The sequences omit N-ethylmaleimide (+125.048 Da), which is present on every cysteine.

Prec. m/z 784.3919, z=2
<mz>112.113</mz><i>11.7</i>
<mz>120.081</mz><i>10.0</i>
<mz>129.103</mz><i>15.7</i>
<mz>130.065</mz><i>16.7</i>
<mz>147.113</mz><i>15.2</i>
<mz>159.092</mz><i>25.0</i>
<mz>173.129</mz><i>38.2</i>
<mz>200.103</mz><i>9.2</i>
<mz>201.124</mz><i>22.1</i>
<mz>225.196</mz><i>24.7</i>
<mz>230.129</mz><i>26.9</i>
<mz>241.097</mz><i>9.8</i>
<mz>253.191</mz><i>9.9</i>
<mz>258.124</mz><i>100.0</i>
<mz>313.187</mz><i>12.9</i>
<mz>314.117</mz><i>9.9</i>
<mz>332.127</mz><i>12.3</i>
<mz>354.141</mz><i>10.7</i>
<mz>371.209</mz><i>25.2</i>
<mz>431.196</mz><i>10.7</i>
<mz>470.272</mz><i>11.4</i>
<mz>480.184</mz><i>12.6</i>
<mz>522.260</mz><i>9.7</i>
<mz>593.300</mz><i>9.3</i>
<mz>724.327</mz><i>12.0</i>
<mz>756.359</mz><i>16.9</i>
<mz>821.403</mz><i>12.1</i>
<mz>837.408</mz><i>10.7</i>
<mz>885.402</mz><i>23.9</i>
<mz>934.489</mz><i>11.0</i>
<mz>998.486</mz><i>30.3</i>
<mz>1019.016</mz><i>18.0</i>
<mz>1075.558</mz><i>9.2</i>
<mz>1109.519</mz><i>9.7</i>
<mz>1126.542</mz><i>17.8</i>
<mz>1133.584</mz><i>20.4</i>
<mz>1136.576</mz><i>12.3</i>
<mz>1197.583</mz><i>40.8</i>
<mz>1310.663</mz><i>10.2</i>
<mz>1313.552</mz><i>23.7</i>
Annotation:
129.10  y1-H2O+
147.11  y1+
159.09  immonium W
200.10  internal AQ
230.13  a2+
258.12  b2+
313.19  internal IAQ
371.21  b3+
522.26  y4+
593.30  y5+
756.36  y6+
821.40  y7-CH4SO+
885.40  y7+
934.49  y8-CH4SO+
998.49  y8+
1109.52  y9-NH3+
1126.54  y9+
1133.58  y10-CH4SO+
1197.58  y10+
1310.66  y11+
Plausible peptides:
* WAIAQIEYADM(ox)LK [secure, 99%]
Modified residues: oxidation on M11
Elemental formula: C72H110N16O21S
Precursor mass error: -3.8 ppm
Protein's organism: Drosophila melanogaster
Order not fixed by the main ion series: W1-A2, D10-L12

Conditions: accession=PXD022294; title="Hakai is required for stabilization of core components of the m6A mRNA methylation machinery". This one is from Drosophila melanogaster. Experimental condition: strain: S2R+; material: cells; genotype: control knockdown (lacZ dsRNA). The protease used was trypsin. Data were collected with HCD fragmentation on Q Exactive Plus.